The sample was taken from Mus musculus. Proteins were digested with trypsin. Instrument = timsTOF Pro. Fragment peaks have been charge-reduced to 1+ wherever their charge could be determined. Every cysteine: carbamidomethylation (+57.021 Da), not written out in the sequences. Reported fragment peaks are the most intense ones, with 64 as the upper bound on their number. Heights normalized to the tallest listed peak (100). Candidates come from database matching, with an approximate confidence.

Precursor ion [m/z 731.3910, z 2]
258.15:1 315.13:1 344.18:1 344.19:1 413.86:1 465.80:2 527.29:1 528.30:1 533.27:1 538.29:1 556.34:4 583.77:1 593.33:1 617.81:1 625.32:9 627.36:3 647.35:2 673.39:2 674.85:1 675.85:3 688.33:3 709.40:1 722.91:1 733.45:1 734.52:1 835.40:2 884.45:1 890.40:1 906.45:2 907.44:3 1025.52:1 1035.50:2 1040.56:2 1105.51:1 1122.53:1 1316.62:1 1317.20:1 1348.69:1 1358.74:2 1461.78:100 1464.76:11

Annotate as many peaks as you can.
y5 (688.33), y6 (835.40), y7 (906.45), y8 (1035.50), y9++ (625.32), y10 (1348.69), y10++ (674.85), b4 (556.34), b5 (627.36), b8 (1040.56), y2-NH3 (258.15), y4-H2O (533.27), parent (1461.78), y7 isotope (907.44)

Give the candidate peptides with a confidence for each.
LVK(hib)EAFHEFQK
Confidence: 0.90

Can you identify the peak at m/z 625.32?
m/z 625.32, ion y9++, the last 9 residues (KEAFHEFQK), charge 2+.

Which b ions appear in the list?
b4, b5 and b8.

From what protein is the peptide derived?
Phosphorylase b kinase regulatory subunit beta (Phkb, Q7TSH2), residues 1019 to 1029.